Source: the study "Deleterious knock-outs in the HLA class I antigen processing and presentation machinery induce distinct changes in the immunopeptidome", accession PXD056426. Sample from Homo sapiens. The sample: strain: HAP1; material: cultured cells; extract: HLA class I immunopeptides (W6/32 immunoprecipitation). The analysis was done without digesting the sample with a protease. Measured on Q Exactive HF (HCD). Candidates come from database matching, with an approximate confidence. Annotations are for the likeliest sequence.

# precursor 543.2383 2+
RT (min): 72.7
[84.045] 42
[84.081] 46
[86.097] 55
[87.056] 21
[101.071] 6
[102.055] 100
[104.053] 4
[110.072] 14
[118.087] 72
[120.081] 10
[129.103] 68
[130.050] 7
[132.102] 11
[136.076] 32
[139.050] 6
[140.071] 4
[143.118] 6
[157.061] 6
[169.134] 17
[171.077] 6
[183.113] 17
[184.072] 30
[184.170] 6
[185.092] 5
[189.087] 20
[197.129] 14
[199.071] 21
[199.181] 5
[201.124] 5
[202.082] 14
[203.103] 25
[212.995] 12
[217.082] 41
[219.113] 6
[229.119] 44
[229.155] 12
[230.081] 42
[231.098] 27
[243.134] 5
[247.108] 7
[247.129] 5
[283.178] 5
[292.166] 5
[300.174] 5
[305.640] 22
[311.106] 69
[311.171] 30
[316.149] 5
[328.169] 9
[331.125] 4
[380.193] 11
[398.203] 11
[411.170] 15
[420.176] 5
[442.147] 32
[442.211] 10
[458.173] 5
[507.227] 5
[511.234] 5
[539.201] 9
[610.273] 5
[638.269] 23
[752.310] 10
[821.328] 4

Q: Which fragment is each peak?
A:
m/z 118.09: y1 +V
m/z 247.13: y2 +E
m/z 311.11: b2 +YM(+15.99)
m/z 442.15: b3 +M
m/z 539.20: b4 +P
m/z 638.27: b5 +V
m/z 752.31: b6 +N
m/z 229.12: y2-18
m/z 316.15: y3-18
m/z 247.11: b2-64
m/z 821.33: b7-18
m/z 610.27: a5
m/z 511.23: precursor-64^2
m/z 311.17: internal PVN
m/z 328.17: internal MPV
m/z 331.13: internal NSE
m/z 398.20: internal PVNS
m/z 442.21: internal MPVN
m/z 84.05: E-18 immonium
m/z 87.06: N immonium
m/z 102.06: E immonium
m/z 104.05: M immonium
m/z 136.08: Y immonium

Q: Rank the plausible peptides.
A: YM(+15.99)MPVNSEV
Estimated confidence: fairly confident, 95%

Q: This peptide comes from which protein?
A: Kinetochore protein Nuf2 (NUF2, Q9BZD4), residues 65 to 73.

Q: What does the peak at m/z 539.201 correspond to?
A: The signal at m/z 539.201 corresponds to b4, namely the first 4 residues (YMMP), charge 1+.

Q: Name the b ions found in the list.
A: b2, b3, b4, b5 and b6.

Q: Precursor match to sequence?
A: Calculated m/z: 543.2357; error: +4.7 ppm.